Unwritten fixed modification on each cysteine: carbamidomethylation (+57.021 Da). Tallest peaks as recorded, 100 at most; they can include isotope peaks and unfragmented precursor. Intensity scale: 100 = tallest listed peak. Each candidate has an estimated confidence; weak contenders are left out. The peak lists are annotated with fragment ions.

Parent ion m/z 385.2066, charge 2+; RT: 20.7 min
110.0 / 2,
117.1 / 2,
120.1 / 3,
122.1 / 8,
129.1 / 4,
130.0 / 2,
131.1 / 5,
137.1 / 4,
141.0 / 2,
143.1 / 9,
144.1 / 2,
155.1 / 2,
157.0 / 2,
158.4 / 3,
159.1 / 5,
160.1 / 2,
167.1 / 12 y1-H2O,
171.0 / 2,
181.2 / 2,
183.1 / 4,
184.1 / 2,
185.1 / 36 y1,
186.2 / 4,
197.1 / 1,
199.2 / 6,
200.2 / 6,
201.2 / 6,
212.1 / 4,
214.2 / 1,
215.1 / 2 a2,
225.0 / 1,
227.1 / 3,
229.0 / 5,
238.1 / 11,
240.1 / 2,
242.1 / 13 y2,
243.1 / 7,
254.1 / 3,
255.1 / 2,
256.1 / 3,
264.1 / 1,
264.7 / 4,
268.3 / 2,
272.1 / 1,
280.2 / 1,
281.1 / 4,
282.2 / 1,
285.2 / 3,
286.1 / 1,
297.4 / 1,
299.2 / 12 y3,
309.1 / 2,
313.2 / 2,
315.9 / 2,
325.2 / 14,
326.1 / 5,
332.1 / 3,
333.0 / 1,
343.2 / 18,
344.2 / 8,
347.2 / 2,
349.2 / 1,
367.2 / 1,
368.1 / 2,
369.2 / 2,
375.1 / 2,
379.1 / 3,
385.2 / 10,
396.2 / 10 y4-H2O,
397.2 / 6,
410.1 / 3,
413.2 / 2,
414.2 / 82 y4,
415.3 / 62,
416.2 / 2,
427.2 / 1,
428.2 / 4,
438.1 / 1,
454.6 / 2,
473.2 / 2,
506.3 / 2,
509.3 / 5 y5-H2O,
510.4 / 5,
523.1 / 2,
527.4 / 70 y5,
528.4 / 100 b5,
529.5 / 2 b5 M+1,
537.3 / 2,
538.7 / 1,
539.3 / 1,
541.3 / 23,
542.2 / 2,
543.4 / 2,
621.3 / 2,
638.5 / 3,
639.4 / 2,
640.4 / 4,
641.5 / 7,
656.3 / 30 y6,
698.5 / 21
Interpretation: LELDGGR[+10.0083] 99%
Modified residues: a heavy SILAC label on R7 | Theoretical neutral mass: 768.4005 Da | Precursor error: -2.5 ppm | Intensity explained: 49% | Backbone bonds with an ion: 6 of 6 | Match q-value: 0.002 | Source protein: Neurexin-3 (NRXN3, Q9Y4C0) | Protein positions: 736-742 | Organism: Homo sapiens | Stretches of unproven order: none

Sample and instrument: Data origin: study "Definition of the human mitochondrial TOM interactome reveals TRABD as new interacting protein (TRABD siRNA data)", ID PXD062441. Organism(s): Homo sapiens. Sample conditions: strain: HEK293 Flp-In T-REx; material: whole cell lysate; medium: SILAC DMEM high glucose with 10% dialyzed FBS; time: 72 h after siRNA transfection; silac mix: TRABD siRNA versus non-targeting siRNA. The protein sample was treated with trypsin for digestion. Fragmentation: HCD; instrument: Orbitrap Ascend. Fragment tolerance: 0.5 m/z.